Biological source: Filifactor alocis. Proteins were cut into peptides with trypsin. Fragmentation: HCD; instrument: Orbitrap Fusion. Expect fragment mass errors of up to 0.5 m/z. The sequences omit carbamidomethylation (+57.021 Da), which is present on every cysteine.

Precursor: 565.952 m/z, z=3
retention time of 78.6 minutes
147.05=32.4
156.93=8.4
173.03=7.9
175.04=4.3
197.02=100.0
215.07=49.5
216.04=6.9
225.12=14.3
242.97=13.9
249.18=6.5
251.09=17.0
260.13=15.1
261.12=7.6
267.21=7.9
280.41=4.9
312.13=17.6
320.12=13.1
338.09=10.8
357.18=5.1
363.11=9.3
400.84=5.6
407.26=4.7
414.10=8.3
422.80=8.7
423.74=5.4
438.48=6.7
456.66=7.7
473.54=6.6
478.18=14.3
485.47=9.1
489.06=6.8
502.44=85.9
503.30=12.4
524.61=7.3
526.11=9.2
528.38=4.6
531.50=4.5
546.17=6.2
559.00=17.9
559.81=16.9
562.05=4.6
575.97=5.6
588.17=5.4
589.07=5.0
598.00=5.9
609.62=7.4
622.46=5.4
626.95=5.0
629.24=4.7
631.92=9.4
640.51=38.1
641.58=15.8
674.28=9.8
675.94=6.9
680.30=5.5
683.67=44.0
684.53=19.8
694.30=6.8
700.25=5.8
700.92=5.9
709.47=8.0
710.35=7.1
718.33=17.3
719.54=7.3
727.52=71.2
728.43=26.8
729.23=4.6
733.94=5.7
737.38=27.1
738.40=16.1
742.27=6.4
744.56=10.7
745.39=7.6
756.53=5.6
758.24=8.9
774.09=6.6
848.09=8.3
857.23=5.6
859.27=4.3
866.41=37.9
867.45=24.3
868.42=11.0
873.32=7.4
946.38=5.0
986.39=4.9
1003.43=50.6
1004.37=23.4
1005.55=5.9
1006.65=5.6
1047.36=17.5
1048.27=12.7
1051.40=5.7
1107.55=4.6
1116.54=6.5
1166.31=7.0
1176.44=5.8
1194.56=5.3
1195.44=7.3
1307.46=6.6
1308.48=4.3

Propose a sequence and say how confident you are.
EISSYIHEGAMAFLK [99%]

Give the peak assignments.
y1 (147.05) | a2 (215.07) | b2-H2O (225.12) | y2 (260.13) | b3-H2O (312.13) | y3 (407.26) | y4 (478.18) | y13(3+) (485.47) | y9(2+) (502.44) | y10(2+) (559.00) | y11(2+) (640.51) | y6 (680.30) | y12(2+) (683.67) | y13-H2O(2+) (718.33) | y13(2+) (727.52) | y7 (737.38) | y7 isotope (738.40) | y8 (866.41) | y8 isotope (867.45) | y9-NH3 (986.39) | y9 (1003.43) | y9 isotope (1004.37) | y10 (1116.54)

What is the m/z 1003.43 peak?
The ion at m/z 1003.43 is y9, corresponding to the last 9 residues (HEGAMAFLK), charge 1+.

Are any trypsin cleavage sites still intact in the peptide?
Zero missed sites.